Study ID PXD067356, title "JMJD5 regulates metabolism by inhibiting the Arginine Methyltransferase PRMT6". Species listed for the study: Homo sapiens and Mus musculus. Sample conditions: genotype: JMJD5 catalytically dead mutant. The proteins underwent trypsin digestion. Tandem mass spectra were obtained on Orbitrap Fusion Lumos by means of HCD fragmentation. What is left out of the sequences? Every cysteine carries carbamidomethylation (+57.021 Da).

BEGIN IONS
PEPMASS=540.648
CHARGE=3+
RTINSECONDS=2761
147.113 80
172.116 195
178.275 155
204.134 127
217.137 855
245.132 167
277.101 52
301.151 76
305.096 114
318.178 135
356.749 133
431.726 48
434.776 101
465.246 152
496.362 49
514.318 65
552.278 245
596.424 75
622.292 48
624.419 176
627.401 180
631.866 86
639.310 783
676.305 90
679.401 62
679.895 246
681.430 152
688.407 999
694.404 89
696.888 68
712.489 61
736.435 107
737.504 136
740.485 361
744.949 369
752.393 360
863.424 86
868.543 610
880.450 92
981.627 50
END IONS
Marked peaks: {"147.11": "y1 +K", "204.13": "y2 +G", "318.18": "y3 +N", "465.25": "y4 +F", "552.28": "y5 +S", "639.31": "y6 +S", "752.39": "y7 +I", "880.45": "y8 +Q", "631.87": "y11^2+ +RLL", "688.41": "y12^2+ +L", "744.95": "y13^2+ +I", "245.13": "b2 +MI", "514.32": "b4 +LR", "627.40": "b5 +L", "740.49": "b6 +L", "868.54": "b7 +Q", "434.78": "b7^2+", "981.63": "b8 +I", "301.15": "y3-NH3", "863.42": "y8-NH3", "431.73": "y8-H2O^2+", "679.40": "y12-H2O^2+", "679.90": "y12-NH3^2+", "736.44": "y13-NH3^2+", "217.14": "a2", "712.49": "a6", "496.36": "internal ILRL"}
Likeliest peptide: MILRLLQISSFNGK - near certain
Modifications: none | Elemental formula: C73H126N20O19S | Bond coverage: 13 of 13 | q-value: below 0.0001 | Residues the ladder does not order: none